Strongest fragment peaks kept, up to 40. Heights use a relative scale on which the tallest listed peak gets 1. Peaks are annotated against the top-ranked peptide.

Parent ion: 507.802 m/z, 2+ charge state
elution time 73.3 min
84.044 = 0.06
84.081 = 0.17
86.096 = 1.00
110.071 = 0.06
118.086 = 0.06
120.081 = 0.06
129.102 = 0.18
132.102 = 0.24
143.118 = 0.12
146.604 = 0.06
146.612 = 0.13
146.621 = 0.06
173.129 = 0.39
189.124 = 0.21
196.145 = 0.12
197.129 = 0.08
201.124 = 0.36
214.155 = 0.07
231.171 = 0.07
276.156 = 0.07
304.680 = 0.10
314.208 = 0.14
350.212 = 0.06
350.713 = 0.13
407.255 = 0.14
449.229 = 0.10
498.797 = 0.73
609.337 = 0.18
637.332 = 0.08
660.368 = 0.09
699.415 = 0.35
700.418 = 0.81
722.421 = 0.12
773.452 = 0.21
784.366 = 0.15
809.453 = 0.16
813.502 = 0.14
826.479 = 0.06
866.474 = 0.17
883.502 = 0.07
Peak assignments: 132.102 y1 +L; 189.124 y2 +G; 276.156 y3 +S; 660.368 y6 +RDL; 773.452 y7 +L; 826.479 b7; 883.502 b8 +G; 609.337 b5-NH3; 304.680 b5-H2O²⁺; 722.421 b6-NH3; 809.453 b7-NH3; 866.474 b8-NH3; 214.155 a2; 498.797 parent-H2O²⁺; 173.129 int(LS-CO); 201.124 int(LS); 84.044 imm(Q-NH3); 86.096 imm(L/I)
Putative peptide: QLLRDLSGL
Confidence: confident
Modifications: none
Elemental formula: C44H79N13O14
Calculated monoisotopic mass: 1013.5869 Da
Bond coverage: 5 of 8
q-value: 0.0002
Measured neutral mass: 1013.589 Da

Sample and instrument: Sample organism: Homo sapiens. The sample: run type: fraction series; strain: SK-N-MC expressing HLA-A*02:01; material: cells; health: Ewing sarcoma; treatment: interferon gamma; dose: 100 IU/mL; time: 24 h; extract: HLA class I peptides (bb7.2 immunoprecipitation); fraction: 5. Protease: none. Measured on Orbitrap Fusion (HCD).